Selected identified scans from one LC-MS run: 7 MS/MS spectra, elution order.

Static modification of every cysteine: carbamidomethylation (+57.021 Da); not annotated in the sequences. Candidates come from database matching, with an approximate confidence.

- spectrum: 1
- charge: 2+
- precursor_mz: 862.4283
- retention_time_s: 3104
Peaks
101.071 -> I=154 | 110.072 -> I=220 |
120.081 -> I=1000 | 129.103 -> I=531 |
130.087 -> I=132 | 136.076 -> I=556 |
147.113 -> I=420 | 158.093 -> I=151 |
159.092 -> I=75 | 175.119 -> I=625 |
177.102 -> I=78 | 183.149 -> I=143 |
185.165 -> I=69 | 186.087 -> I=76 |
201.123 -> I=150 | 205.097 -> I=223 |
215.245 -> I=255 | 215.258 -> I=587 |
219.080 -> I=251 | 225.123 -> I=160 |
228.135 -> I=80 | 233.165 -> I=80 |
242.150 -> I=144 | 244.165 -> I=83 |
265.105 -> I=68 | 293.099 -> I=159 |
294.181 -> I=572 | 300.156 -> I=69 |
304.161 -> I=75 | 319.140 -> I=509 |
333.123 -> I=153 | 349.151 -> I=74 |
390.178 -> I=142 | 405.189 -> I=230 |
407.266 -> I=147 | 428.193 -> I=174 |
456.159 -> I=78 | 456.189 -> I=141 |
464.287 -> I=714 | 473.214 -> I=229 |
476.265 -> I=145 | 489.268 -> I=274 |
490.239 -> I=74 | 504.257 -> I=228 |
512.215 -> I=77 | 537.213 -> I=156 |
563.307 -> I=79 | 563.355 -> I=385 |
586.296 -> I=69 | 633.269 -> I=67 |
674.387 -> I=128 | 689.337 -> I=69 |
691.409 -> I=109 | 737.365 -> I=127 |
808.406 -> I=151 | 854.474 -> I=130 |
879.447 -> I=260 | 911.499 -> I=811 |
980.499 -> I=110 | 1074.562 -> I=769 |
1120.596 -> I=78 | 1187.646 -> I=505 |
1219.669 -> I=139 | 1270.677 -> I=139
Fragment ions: 147.113 is y1 +K, 294.181 is y2 +F, 407.266 is y3 +L, 464.287 is y4 +G, 563.355 is y5 +V, 691.409 is y6 +Q, 854.474 is y7 +Y, 911.499 is y8 +G, 1074.562 is y9 +Y, 1187.646 is y10 +L, 205.097 is b2 +FG, 319.140 is b3 +N, 390.178 is b4 +A, 537.213 is b5 +M[Oxidation], 129.103 is y1-18, 130.087 is y1-17, 674.387 is y6-17, 1270.677 is y11-64, 473.214 is b5-64, 586.296 is b6-64, 633.269 is b6-17, 177.102 is a2, 158.093 is internal NA-28, 186.087 is internal NA, 219.080 is internal AM[Oxidation], 228.135 is internal QV, 333.123 is internal NAM[Oxidation], 349.151 is internal GYQ, 512.215 is internal YGYQ, 101.071 is Q immonium, 120.081 is F immonium, 136.076 is Y immonium
Putative IDs:
- FGNAM[Oxidation]LYGYQVGLFK (99%)
Cleavages seen: 13 of 14; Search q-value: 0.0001; Taxon: Homo sapiens

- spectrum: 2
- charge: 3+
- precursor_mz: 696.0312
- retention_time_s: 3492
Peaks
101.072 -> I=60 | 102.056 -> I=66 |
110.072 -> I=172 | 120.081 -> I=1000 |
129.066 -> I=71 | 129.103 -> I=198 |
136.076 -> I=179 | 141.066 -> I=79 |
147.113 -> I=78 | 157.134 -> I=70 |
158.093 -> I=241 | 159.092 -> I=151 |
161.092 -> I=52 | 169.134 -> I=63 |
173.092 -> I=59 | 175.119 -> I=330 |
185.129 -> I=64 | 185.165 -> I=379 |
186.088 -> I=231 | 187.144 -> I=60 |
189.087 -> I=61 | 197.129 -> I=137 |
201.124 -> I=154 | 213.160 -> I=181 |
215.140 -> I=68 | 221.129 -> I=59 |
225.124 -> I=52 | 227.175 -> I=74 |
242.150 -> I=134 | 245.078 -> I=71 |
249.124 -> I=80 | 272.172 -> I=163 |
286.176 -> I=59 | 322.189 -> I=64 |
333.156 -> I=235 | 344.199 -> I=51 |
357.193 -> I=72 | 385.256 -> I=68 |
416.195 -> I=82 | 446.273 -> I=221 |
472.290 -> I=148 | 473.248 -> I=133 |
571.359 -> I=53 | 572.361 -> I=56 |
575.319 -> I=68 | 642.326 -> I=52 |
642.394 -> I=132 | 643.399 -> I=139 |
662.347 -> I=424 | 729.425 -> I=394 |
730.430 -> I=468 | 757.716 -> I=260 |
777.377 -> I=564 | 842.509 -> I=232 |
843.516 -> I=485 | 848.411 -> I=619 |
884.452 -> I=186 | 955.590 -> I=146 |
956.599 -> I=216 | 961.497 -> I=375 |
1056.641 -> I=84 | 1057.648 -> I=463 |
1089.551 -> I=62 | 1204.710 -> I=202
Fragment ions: 175.119 is y1 +R, 446.273 is y4 +SAI, 575.319 is y5 +E, 662.347 is y6 +S, 777.377 is y7 +D, 848.411 is y8 +A, 961.497 is y9 +L, 1089.551 is y10 +Q, 213.160 is b2 +LV, 642.326 is b6, 884.452 is b8 +LE, 158.093 is y1-17, 416.195 is y8-17^2, 185.165 is a2, 357.193 is internal GWL, 101.072 is Q immonium, 102.056 is E immonium, 159.092 is W immonium
Putative IDs:
- LVADGWLELQLADSESAIR (99%)
Cleavages seen: 11 of 18; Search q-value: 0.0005; Taxon: Homo sapiens

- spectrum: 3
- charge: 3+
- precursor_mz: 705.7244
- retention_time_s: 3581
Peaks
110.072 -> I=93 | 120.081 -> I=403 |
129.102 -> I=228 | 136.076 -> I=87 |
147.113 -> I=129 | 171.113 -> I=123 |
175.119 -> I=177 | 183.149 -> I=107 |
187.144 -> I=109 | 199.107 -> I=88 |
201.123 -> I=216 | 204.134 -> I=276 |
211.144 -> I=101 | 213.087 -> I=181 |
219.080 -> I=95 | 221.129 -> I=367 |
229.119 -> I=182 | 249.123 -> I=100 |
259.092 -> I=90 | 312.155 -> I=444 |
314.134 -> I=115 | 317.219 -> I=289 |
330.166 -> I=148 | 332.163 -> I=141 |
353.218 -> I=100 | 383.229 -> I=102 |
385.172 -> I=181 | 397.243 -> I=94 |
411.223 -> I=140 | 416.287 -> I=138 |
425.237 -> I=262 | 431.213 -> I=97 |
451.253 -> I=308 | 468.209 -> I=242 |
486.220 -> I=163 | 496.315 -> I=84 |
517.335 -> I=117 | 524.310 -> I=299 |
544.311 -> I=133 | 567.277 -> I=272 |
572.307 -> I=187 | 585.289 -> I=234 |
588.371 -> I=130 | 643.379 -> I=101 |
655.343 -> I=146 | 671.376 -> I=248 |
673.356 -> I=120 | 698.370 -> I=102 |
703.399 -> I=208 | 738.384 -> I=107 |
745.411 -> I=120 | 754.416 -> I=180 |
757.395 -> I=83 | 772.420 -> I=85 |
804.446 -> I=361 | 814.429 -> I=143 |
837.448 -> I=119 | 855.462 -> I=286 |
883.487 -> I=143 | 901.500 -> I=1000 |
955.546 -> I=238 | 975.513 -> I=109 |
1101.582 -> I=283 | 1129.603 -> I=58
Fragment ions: 147.113 is y1 +K, 204.134 is y2 +G, 317.219 is y3 +I, 416.287 is y4 +V, 517.335 is y5 +T, 588.371 is y6 +A, 703.399 is y7 +D, 804.446 is y8 +T, 901.500 is y9 +P, 451.253 is y9^2, 1129.603 is y11 +DL, 312.155 is b3 +VPD, 411.223 is b4 +V, 524.310 is b5 +L, 671.376 is b6 +F, 772.420 is b7 +T, 1101.582 is b10 +TID, 129.102 is y1-18, 883.487 is y9-18, 754.416 is b7-18, 855.462 is b8-18, 383.229 is a4, 496.315 is a5, 643.379 is a6, 171.113 is internal IG, 183.149 is internal LP-28, 199.107 is internal PT, 201.123 is internal TV, 211.144 is internal LP, 213.087 is internal PD, 221.129 is internal FT-28, 229.119 is internal ID, 249.123 is internal FT, 314.134 is internal PTD, 330.166 is internal TID, 385.172 is internal PTDA, 425.237 is internal PDVL, 431.213 is internal TTID, 486.220 is internal PTDAT, 572.307 is internal PDVLF, 585.289 is internal PTDATV, 673.356 is internal PDVLFT, 120.081 is F immonium
Putative IDs:
- VPDVLFTTIDLPTDATVIGK (99%)
Cleavages seen: 16 of 19; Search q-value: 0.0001; Taxon: Homo sapiens

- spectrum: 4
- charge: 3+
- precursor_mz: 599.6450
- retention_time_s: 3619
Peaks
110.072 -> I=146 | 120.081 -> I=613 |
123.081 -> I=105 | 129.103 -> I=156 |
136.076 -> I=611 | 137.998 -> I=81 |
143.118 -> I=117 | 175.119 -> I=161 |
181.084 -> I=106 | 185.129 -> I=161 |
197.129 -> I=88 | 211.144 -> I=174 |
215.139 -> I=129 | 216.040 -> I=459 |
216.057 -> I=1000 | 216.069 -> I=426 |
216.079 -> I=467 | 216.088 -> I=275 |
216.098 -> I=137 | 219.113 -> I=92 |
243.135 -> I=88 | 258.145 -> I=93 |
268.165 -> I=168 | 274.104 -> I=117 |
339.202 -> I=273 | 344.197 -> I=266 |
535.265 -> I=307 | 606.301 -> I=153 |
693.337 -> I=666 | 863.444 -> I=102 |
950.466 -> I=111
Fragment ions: 175.119 is y1 +R, 535.265 is y4 +SLC, 606.301 is y5 +A, 693.337 is y6 +S, 863.444 is y8 +GL, 950.466 is y9 +S, 274.104 is b3 +TDG, 258.145 is internal SGL, 136.076 is Y immonium
Putative IDs:
- TDGILALYSGLSASLCR (90%)
Cleavages seen: 7 of 16; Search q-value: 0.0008; Taxon: Homo sapiens

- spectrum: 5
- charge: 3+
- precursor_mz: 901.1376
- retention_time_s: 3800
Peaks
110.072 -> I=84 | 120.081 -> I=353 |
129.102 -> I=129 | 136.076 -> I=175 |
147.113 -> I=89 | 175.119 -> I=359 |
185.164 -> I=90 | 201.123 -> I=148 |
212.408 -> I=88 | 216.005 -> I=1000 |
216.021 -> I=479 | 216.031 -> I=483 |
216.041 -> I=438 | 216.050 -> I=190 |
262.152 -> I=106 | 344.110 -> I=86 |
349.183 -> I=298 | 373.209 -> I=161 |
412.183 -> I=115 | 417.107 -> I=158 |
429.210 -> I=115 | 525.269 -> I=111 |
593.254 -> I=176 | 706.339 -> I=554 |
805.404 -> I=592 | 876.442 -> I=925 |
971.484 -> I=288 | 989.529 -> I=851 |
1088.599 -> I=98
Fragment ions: 175.119 is y1 +R, 262.152 is y2 +S, 349.183 is y3 +S, 593.254 is y5 +ED, 706.339 is y6 +L, 805.404 is y7 +V, 876.442 is y8 +A, 989.529 is y9 +L, 1088.599 is y10 +V, 201.123 is b2 +IS, 429.210 is b4 +NN, 412.183 is b4-17, 525.269 is b5-17
Putative IDs:
- ISNNITLREDQLDTVLAVLEDSSR (90%)
Cleavages seen: 11 of 23; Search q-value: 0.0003; Taxon: Homo sapiens

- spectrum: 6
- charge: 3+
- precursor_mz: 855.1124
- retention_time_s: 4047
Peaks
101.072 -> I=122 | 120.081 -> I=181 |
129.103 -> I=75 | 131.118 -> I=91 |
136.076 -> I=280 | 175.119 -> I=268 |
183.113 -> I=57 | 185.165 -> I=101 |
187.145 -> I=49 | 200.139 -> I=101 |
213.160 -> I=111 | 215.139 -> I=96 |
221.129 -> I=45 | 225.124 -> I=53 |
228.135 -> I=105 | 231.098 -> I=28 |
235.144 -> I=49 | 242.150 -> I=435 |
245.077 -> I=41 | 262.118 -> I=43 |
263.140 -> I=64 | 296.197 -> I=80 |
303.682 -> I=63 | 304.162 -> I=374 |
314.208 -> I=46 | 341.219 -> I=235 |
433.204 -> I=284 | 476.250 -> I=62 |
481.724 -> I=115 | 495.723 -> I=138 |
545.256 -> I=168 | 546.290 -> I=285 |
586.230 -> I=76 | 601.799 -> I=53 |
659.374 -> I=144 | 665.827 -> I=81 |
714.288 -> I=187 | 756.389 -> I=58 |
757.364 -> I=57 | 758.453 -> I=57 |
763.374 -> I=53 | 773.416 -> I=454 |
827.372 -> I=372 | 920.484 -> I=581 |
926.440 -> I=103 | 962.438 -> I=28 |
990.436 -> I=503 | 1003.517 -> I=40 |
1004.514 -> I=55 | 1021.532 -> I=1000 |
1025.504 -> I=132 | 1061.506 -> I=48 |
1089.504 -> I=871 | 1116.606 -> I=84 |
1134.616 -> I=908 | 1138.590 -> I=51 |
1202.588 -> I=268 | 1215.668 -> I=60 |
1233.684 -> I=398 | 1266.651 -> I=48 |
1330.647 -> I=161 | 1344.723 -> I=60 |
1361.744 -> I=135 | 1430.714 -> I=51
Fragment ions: 175.119 is y1 +R, 304.162 is y2 +E, 433.204 is y3 +E, 546.290 is y4 +L, 659.374 is y5 +L, 773.416 is y6 +N, 920.484 is y7 +F, 1021.532 is y8 +T, 1134.616 is y9 +L, 1233.684 is y10 +V, 1361.744 is y11 +Q, 231.098 is b2 +TE, 586.230 is b5 +M[Oxidation]AH, 714.288 is b6 +Q, 827.372 is b7 +L, 990.436 is b8 +Y, 495.723 is b8^2, 1089.504 is b9 +V, 545.256 is b9^2, 1202.588 is b10 +L, 601.799 is b10^2, 1330.647 is b11 +Q, 665.827 is b11^2, 756.389 is y6-17, 1003.517 is y8-18, 1004.514 is y8-17, 1116.606 is y9-18, 1215.668 is y10-18, 1344.723 is y11-17, 763.374 is b7-64, 926.440 is b8-64, 1025.504 is b9-64, 1138.590 is b10-64, 1266.651 is b11-64, 962.438 is a8, 1061.506 is a9, 185.165 is internal VL-28, 187.145 is internal LT-28, 200.139 is internal QV-28, 213.160 is internal VL, 215.139 is internal LT, 228.135 is internal QV, 235.144 is internal YV-28, 242.150 is internal QL, 262.118 is internal FN, 263.140 is internal YV, 296.197 is internal VLT-18, 314.208 is internal VLT, 341.219 is internal VLQ, 476.250 is internal LTFN, 101.072 is Q immonium, 120.081 is F immonium, 136.076 is Y immonium
Putative IDs:
- TEM[Oxidation]AHQLYVLQVLTFNLLEER (99%)
Cleavages seen: 17 of 20; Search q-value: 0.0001; Taxon: Homo sapiens

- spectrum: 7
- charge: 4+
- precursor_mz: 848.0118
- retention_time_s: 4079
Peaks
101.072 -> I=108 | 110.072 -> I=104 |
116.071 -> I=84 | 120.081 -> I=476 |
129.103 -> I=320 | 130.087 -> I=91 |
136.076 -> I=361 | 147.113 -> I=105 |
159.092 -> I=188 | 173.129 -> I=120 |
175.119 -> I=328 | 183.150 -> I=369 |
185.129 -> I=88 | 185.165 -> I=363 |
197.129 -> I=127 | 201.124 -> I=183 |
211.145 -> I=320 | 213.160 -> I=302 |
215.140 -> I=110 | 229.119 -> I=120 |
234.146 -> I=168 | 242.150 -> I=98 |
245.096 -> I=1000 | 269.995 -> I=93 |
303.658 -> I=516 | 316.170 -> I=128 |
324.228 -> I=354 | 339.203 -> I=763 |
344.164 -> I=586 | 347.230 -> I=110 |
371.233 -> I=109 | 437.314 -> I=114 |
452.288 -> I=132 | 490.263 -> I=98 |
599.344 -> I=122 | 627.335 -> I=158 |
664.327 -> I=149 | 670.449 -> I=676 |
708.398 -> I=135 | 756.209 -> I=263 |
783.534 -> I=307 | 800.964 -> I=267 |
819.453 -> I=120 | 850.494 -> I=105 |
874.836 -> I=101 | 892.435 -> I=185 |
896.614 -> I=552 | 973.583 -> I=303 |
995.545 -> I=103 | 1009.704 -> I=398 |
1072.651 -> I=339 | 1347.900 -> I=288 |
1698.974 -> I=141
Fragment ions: 147.113 is y1 +K, 234.146 is y2 +S, 347.230 is y3 +I, 670.449 is y6 +PLI, 783.534 is y7 +L, 896.614 is y8 +I, 1009.704 is y9 +I, 1347.900 is y12 +PLQ, 213.160 is b2 +LV, 627.335 is b6, 708.398 is b13^2, 1698.974 is b16 +LAV, 599.344 is b17^3 +P, 129.103 is y1-18, 130.087 is y1-17, 185.165 is a2, 324.228 is internal ILP, 339.203 is internal PLQ, 344.164 is internal VPM[Oxidation], 437.314 is internal IILP, 452.288 is internal PLQI, 101.072 is Q immonium, 110.072 is H immonium
Putative IDs:
- LVEEGVPKEHLALLAVPM[Oxidation]VPLQIILPLIISK (90%)
Cleavages seen: 13 of 30; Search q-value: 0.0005; Taxon: Homo sapiens

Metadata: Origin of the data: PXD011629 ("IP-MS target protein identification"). Sample details: material: SDS-PAGE gel band of immunoprecipitate; treatment: immunoprecipitation with monoclonal antibody; extract: antibody pull-down, in-gel digest. Digestion of the proteins employed trypsin. For these spectra the fragmentation method was HCD.